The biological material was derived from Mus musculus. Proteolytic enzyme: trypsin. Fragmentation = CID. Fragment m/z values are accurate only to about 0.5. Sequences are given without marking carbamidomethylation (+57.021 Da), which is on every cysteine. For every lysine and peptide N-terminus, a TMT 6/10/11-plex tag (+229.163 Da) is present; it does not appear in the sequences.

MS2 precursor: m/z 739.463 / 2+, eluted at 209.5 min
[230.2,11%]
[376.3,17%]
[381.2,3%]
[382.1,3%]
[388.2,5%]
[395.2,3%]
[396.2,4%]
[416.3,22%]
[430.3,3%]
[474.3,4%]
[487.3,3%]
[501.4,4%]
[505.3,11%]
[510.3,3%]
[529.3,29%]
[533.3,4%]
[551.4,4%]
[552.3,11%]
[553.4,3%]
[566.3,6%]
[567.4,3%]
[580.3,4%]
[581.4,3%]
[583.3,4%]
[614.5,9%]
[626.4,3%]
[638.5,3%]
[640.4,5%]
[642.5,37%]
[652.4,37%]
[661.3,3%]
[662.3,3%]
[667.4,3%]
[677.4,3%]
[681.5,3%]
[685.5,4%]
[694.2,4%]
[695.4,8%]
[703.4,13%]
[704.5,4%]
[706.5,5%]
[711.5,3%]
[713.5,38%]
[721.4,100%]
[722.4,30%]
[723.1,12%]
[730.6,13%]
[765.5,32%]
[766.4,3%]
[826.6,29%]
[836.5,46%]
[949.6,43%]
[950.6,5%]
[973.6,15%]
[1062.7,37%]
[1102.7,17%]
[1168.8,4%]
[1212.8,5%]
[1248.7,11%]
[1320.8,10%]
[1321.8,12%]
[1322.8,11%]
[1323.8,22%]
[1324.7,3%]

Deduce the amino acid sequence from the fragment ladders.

The precursor at m/z 739.463 with charge 2+ has a neutral mass of 1476.911 Da.

y-ion series, C-terminus onward, starting at 19.018 (water plus a proton):
y1 376.3: +357.3 = K(+229.16)
y2 505.3: +129.0 = E
y3 652.4: +147.1 = F
y4 765.5: +113.1 = L/I
y5 836.5: +71.0 = A
y6 949.6: +113.1 = L/I
y7 1062.7: +113.1 = L/I
From the last y ion to the whole peptide (MH+): 415.2 = W with the terminal +229.16

b series, read from the N-terminus, starting from a proton (1.007):
b1 416.3: +415.3 = W with the terminal +229.16
b2 529.3: +113.0 = L/I
b3 642.5: +113.2 = L/I
b4 713.5: +71.0 = A
b5 826.6: +113.1 = L/I
b6 973.6: +147.0 = F
b7 1102.7: +129.1 = E
From the last b ion up to MH+ less water: 357.2 = K(+229.16)

The peptide in the match is WLLALFEK, at 1476.911 Da by calculation. Caveat: nothing in these steps tells L from I.

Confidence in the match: 99%
Fragment annotation:
- 376.3: y1
- 505.3: y2
- 652.4: y3
- 765.5: y4
- 836.5: y5
- 949.6: y6
- 1062.7: y7
- 416.3: b1
- 529.3: b2
- 642.5: b3
- 713.5: b4
- 826.6: b5
- 973.6: b6
- 1102.7: b7
- 487.3: y2-18
- 695.4: b4-18
- 388.2: a1
- 501.4: a2
- 614.5: a3
- 685.5: a4
- 730.6: prec-18^2
- 766.4: y4 M+1
- 950.6: y6 M+1